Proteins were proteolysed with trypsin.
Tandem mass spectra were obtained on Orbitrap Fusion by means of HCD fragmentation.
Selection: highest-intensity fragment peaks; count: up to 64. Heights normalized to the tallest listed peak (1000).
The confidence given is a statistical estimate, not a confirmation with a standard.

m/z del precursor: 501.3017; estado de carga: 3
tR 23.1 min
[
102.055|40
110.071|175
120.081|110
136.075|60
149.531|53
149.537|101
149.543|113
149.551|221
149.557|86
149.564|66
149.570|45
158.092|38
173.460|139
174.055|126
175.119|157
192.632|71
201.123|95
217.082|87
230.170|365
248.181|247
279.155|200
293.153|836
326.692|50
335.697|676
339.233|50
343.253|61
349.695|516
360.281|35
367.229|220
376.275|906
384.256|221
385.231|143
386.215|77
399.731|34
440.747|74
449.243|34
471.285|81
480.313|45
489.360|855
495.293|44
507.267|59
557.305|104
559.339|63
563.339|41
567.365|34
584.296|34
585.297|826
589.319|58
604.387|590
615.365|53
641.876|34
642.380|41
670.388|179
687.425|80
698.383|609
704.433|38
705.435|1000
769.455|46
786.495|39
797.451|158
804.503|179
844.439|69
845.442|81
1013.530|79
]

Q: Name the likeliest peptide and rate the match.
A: (+229.16)-HW(+31.99)LVTDIK(+229.16)
Certainty: highly likely

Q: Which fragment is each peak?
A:
y4	705.435
y1	376.275
y2	489.360
b2++	293.153
b2	585.297
b3	698.383
y3	604.387
b3++	349.695
whole tag	230.170
b1	367.229
a3	670.388
y5	804.503
immonium H	110.071
b4	797.451
a2	557.305
internal-VT	201.123
internal-TD	217.082
y4-H2O	687.425
b6	1013.530
b5-H2O++	440.747
b6++	507.267
a1	339.233
a4	769.455
precursor-H2O+++	495.293
y5-H2O	786.495

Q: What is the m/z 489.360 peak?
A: Peak at m/z 489.360, assigned y2: the last 2 residues (IK), charge 1+.

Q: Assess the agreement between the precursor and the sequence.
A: Computed m/z 501.2975, giving +8.4 ppm error.

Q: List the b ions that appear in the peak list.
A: b1, b2, b3, b4 and b6.

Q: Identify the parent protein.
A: Phosphatidylethanolamine-binding protein 4 (PEBP4, Q96S96), residues 112 to 119.